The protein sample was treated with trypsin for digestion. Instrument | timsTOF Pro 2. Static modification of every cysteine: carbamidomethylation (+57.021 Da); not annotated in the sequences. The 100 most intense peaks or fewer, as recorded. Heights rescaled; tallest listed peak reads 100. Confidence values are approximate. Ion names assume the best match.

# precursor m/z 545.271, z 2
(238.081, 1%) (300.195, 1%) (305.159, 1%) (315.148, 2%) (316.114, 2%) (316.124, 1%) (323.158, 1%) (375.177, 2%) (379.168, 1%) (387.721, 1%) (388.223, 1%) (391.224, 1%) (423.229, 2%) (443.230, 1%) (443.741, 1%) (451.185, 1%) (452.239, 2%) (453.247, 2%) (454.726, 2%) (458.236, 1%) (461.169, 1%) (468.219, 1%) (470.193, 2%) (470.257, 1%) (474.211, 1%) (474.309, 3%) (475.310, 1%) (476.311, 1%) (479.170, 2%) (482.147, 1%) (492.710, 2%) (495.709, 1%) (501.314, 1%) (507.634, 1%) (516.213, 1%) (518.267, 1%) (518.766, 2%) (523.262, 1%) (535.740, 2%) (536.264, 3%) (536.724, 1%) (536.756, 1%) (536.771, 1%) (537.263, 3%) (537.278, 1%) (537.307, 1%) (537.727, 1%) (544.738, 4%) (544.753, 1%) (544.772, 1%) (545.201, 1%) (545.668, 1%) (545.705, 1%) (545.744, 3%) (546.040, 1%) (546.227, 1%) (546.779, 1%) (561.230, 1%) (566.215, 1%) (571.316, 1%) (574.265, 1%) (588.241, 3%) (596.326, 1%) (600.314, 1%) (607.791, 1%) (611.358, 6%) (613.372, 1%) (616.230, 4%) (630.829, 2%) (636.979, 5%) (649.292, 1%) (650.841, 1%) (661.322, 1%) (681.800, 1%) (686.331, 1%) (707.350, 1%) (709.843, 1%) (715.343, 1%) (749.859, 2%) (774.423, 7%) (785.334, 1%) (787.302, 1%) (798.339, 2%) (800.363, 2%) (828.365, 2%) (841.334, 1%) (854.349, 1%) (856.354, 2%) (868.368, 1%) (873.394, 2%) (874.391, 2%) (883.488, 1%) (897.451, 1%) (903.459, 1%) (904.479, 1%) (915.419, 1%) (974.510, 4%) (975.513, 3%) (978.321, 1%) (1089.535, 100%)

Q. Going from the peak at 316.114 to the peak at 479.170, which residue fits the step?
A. The interval measures 163.056 and matches tyrosine (Y), residue mass 163.063.

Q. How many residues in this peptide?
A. Its length is 9 residues.

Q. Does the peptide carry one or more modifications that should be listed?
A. Modifications to report: none.

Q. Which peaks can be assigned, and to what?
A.
316.114	b3+
387.721	y6++
443.230	y7-H2O++
452.239	y7++
461.169	b4-H2O+
474.309	y4+
475.310	y4+ iso1
479.170	b4+
536.264	prec-H2O++
536.756	prec-NH3++
588.241	a5+
611.358	y5+
616.230	b5+
774.423	y6+
798.339	b7-H2O+
903.459	y7+
915.419	b8+
974.510	y8+
975.513	y8+ iso1
1089.535	prec+

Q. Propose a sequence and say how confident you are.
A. {"DAEYHSIVR": "almost certain, 98%"}

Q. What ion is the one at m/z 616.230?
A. m/z 616.230 is b5+: the first 5 residues (DAEYH), charge 1+.

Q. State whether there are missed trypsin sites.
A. No, none.

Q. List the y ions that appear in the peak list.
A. y4, y5, y6, y7 and y8.

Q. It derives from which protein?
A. Proliferating cellular nuclear antigen 1 (PCNA, Q9M7Q7), residues 130 to 138 (shared; other genes: 1).